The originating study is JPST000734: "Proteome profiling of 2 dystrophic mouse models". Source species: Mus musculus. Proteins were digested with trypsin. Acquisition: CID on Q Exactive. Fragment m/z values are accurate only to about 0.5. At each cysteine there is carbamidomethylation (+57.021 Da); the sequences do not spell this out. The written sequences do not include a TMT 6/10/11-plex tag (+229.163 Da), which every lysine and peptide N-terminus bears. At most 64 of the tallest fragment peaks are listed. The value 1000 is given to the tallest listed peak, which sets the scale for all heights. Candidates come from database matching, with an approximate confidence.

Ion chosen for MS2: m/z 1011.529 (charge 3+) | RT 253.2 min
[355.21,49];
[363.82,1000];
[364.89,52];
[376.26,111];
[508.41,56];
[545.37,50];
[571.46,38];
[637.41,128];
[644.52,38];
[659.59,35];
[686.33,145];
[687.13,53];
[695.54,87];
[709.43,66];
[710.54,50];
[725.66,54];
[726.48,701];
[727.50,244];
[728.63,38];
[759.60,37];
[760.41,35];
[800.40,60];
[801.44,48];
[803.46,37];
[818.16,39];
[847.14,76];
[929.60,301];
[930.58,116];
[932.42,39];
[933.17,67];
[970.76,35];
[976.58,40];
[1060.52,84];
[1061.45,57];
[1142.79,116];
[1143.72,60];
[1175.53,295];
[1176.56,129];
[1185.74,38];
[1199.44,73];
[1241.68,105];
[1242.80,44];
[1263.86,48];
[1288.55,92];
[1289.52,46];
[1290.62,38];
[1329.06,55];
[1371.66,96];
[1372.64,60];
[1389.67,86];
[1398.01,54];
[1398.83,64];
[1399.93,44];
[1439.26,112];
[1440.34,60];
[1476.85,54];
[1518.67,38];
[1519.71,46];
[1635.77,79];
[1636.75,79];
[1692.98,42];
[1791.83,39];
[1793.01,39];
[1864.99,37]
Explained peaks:
- y4 2+, 363.82
- y1, 376.26
- b2, 508.41
- b3, 637.41
- b9 2+, 695.54
- y4-NH3, 709.43
- y4, 726.48
- y4 isotope, 727.50
- b4, 800.40
- b12 2+, 847.14
- y15 2+, 929.60
- b6, 1060.52
- b6 isotope, 1061.45
- y8, 1142.79
- y8 isotope, 1143.72
- b7, 1175.53
- b7 isotope, 1176.56
- y9, 1241.68
- y9 isotope, 1242.80
- b8, 1288.55
- b8 isotope, 1289.52
- b9-H2O, 1371.66
- b9-H2O isotope, 1372.64
- b9, 1389.67
- b10-H2O, 1518.67
- b11, 1635.77
- b11 isotope, 1636.75
- b13, 1791.83
- b13 isotope, 1793.01
Assignment: FMEYEMDLTFVGVVGMLDPPRK - secure
Mods: only the fixed ones
Elemental formula: C133[13C]8H220N28[15N]2O37S3
Intensity explained: 70%
Protein's organism: Mus musculus
Measured neutral mass: 3031.565 Da
Residues whose order the peaks leave open: F1-M2, E5-M6, F10-V11, G15-D18, P19-R21